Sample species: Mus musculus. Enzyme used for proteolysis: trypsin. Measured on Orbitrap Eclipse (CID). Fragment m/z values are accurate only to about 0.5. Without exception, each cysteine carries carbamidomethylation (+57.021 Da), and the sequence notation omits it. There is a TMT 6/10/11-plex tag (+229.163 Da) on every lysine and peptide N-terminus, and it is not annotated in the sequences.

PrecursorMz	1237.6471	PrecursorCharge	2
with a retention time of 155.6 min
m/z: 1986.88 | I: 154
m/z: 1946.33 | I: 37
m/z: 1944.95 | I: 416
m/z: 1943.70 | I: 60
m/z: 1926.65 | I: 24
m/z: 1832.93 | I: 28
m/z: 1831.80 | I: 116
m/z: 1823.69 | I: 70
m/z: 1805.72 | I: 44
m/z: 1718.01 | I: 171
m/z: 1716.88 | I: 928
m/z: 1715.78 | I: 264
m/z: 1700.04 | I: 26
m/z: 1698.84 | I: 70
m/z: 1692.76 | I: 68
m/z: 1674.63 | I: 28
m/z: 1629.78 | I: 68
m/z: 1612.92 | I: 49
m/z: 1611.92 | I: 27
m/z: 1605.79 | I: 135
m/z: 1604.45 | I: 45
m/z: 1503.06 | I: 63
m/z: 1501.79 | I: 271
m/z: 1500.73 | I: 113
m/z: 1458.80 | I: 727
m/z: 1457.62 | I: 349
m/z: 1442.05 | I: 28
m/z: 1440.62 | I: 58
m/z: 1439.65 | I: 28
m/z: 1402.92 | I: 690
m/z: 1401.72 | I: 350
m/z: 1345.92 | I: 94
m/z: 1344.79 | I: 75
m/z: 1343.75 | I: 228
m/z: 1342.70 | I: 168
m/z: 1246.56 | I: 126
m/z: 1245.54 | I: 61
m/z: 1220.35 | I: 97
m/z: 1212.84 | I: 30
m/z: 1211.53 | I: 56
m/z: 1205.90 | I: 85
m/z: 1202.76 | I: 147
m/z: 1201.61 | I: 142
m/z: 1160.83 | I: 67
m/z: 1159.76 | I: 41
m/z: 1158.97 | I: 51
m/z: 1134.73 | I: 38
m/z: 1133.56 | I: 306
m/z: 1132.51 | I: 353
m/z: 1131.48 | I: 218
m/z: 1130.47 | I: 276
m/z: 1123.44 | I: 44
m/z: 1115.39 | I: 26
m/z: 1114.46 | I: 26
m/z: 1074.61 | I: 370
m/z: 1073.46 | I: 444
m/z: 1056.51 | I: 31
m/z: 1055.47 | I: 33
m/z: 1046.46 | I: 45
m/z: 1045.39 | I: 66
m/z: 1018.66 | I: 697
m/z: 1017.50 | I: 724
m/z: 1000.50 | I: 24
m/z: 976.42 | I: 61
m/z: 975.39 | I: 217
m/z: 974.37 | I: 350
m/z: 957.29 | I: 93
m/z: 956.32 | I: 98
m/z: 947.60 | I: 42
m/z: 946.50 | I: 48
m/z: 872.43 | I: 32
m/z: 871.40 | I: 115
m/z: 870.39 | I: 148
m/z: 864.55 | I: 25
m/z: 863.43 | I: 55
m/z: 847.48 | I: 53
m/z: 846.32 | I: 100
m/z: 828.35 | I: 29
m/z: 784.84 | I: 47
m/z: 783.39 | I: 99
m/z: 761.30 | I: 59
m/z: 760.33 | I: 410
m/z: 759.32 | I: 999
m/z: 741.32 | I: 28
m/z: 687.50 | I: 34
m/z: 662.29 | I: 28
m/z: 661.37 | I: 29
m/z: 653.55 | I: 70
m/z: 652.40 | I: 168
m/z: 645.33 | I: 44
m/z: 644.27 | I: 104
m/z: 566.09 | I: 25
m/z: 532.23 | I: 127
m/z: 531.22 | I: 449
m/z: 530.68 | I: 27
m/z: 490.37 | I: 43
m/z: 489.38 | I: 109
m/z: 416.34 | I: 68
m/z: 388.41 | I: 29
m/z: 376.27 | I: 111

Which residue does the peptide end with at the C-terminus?
Lysine, i.e. K.

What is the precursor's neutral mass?
2473.280 Da [(m/z − 1.00728) × 2].

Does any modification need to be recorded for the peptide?
None.

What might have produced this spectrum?
GEDLDSQVGVIDFSMYLK [confident]

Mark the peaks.
y1 376.27, y2 489.38, y2 isotope 490.37, b3 531.22, b3 isotope 532.23, b4 644.27, b4 isotope 645.33, y3 652.40, y3 isotope 653.55, b5-H2O 741.32, b5 759.32, b5 isotope 760.33, y4 783.39, b6-H2O 828.35, b6 846.32, b6 isotope 847.48, y5 870.39, a7 946.50, b7-H2O 956.32, b7 974.37, b7 isotope 975.39, y6-NH3 1000.50, y6 1017.50, a8 1045.39, b8-H2O 1055.47, b8 1073.46, b8 isotope 1074.61, y7-H2O 1114.46, b9 1130.47, b9 isotope 1131.48, y7 1132.51, y7 isotope 1133.56, a10 1201.61, b10-H2O 1211.53, y8 1245.54, b11 1342.70, y10 1401.72, b12-H2O 1439.65, b12-NH3 1440.62, b12 1457.62, y11 1500.73, y13-NH3 1698.84, y13-NH3 isotope 1700.04, y13 1715.78, b15-NH3 1805.72

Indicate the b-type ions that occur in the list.
b3, b4, b5, b6, b7, b8, b9, b11 and b12.

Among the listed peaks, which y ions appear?
y1, y2, y3, y4, y5, y6, y7, y8, y10, y11 and y13.

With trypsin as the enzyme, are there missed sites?
None were missed.

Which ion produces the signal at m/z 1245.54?
Ion y8 is the peak at m/z 1245.54: the last 8 residues (IDFSMYLK), charge 1+.